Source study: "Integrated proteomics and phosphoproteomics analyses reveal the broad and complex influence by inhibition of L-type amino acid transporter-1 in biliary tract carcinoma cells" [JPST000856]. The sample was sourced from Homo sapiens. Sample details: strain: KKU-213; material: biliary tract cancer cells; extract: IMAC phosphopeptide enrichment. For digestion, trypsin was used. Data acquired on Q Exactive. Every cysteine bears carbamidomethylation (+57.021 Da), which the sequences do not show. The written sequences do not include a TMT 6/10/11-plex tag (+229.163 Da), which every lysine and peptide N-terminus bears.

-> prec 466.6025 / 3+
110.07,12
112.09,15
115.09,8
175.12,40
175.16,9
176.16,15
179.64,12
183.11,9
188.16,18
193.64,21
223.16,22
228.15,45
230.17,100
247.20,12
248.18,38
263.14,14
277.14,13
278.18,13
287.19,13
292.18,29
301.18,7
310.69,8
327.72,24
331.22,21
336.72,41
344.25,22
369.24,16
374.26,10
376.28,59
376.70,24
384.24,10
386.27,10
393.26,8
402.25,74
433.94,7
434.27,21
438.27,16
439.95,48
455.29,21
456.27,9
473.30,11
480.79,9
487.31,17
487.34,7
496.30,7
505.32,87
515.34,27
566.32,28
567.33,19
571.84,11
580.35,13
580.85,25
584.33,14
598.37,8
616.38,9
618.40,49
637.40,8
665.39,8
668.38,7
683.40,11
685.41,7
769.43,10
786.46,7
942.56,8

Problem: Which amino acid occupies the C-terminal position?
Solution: K = lysine.

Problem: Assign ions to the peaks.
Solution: 376.28 [y1+ +K], 505.32 [y2+ +E], 618.40 [y3+ +I], 386.27 [b1+ +R], 193.64 [b1++], 277.14 [b2++ +S[Phospho]], 487.31 [y2-H2O+], 455.29 [b2-H3PO4+], 228.15 [b2-H3PO4++], 292.18 [b3-H3PO4++], 433.94 [parent-H3PO4+++], 112.09 [imm R-NH3], 230.17 [tag ion]

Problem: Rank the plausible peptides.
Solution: RS[Phospho]QVIEK
Confidence: 99%
Other possibilities: none found

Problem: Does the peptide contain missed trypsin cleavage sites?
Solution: 1 skipped, after R1.

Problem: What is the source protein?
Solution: Myosin phosphatase Rho-interacting protein (MPRIP, Q6WCQ1), residues 300 to 306.

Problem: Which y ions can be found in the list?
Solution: y1, y2 and y3.

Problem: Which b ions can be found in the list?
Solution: b1 and b2.